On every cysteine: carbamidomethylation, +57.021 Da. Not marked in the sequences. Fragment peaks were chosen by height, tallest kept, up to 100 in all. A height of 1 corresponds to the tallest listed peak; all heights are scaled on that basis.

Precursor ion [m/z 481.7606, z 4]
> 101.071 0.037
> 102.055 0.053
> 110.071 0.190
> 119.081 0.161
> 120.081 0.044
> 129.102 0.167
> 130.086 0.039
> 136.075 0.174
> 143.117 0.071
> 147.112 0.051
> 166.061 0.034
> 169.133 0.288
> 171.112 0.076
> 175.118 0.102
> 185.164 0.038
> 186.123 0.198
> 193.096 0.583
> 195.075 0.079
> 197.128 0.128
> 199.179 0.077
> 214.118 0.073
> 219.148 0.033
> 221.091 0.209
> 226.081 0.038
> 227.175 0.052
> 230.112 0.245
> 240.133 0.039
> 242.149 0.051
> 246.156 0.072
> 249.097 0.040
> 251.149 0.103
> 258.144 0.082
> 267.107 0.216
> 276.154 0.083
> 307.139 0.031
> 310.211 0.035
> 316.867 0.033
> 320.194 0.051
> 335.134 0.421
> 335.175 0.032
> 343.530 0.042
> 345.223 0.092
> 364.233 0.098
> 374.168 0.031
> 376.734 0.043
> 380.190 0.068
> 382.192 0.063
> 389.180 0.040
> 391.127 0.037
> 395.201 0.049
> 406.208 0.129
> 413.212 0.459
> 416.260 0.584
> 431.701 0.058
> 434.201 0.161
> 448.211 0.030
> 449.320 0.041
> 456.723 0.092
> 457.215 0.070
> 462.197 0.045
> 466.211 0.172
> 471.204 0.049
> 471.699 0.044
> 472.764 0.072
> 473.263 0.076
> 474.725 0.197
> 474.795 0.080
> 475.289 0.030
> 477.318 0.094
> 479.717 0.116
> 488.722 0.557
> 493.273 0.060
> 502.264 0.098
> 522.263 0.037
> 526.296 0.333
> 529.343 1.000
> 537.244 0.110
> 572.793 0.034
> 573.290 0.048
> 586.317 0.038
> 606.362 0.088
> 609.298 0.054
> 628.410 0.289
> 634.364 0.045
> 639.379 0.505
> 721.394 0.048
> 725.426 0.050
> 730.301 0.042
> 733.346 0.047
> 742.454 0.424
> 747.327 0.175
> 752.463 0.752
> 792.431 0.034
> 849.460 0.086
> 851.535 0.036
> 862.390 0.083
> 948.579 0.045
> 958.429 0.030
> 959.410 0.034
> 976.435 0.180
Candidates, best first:
1) TQKVEM[Oxidation]ENPVILIHEK - 0.99
Modifications: oxidation on M6; Chemical formula: C84H142N22O27S; Calculated mass: 1923.0135 Da; Cleavages seen: 12 of 15; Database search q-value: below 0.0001; Neutral mass: 1923.013 Da; Order not shown by the fragments: T1-Q2, K3-E5
Matched peaks:
Q immonium: 101.071
E immonium: 102.055
H immonium: 110.071
y(1)-H2O: 129.102
y(1)-NH3: 130.086
y(1): 147.112
b(2): 230.112
y(2)-H2O: 258.144
y(2): 276.154
PVI internal: 310.211
y(8)(3+): 316.867
y(5)(2+): 320.194
LIH internal: 364.233
y(6)(2+): 376.734
IHE internal: 380.190
M[Oxidation]EN internal: 391.127
y(3)-H2O: 395.201
y(3): 413.212
b(7)(2+): 431.701
y(8)(2+): 474.795
ILIH internal: 477.318
b(8)-H2O(2+): 479.717
b(8)(2+): 488.722
LIHE internal: 493.273
y(4): 526.296
b(9)(2+): 537.244
b(5): 586.317
y(5): 639.379
b(6): 733.346
y(6): 752.463
y(7): 851.535
b(7): 862.390
y(8): 948.579
b(8)-H2O: 958.429
b(8)-NH3: 959.410
b(8): 976.435
Another precursor seems to contribute: GYNVIAVAR [z=2] - y(1) 175.118, b(2) 221.091, y(2) 246.156, b(3) 335.134, y(3) 345.223, y(4) 416.260, b(4) 434.201, y(5) 529.343, y(6) 628.410, y(7) 742.454

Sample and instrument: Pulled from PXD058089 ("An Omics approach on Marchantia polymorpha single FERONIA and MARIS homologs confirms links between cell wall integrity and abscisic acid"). Material from Marchantia polymorpha was analysed. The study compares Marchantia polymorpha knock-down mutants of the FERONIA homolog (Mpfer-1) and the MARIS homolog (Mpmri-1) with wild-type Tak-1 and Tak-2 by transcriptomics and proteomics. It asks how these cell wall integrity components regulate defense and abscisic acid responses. Experimental condition: run type: fraction series; material: thallus with rhizoids; pooled conditions: Tak-1, Tak-2, Mpfer-1, Mpmri-1; extract: strong cation exchange fractionation; fraction: SCX fraction 8. The protease here was trypsin. Instrument: Q Exactive Plus; fragmentation: HCD.